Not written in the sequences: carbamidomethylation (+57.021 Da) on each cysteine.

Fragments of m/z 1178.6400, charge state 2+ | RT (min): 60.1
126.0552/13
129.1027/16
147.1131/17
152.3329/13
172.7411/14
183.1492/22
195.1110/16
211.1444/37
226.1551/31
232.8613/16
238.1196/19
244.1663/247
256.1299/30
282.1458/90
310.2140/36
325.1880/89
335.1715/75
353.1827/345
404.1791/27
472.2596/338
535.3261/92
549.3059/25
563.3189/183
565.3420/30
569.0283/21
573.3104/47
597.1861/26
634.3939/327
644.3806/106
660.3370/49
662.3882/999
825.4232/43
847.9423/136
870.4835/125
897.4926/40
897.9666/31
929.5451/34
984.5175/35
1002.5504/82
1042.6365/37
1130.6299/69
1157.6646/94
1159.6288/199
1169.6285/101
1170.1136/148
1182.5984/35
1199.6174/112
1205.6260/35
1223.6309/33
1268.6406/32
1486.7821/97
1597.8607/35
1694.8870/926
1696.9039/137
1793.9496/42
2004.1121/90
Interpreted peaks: y1-H2O (129.1027), y1 (147.1131), internal PL-CO (183.1492), b2 (195.1110), internal PL (211.1444), y2-H2O (226.1551), internal PSA-H2O (238.1196), y2 (244.1663), internal PSA (256.1299), b3 (282.1458), internal PLV (310.2140), a4 (325.1880), b4-H2O (335.1715), b4 (353.1827), y4 (472.2596), a6 (535.3261), b6 (563.3189), y5 (573.3104), a7 (634.3939), b7-H2O (644.3806), y6 (660.3370), b7 (662.3882), y16^2 (847.9423), y8 (870.4835), y17^2 (897.4926), b10 (929.5451), y9 (984.5175), y19^2 (1002.5504), b11 (1042.6365), b12 (1157.6646), parent-H2O^2 (1169.6285), parent-NH3^2 (1170.1136), y11-NH3 (1182.5984), y11 (1199.6174), b15 (1486.7821), y16 (1694.8870), b17 (1696.9039), y17 (1793.9496), y19 (2004.1121)
Top hit: PPSAPLVPGLLDQSNPLSTPMPK
ID confidence: 0.99
Modified residues: none
Formula: C106H174N26O32S
Monoisotopic mass: 2355.2508 Da
Precursor error: +6.2 ppm
Bond coverage: 15 of 22
From protein: General transcription factor 3C polypeptide 2 (GTF3C2, Q8WUA4)
Protein's organism: Homo sapiens
Measured neutral mass: 2355.265 Da

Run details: Organism: Homo sapiens. Ions fragmented via HCD.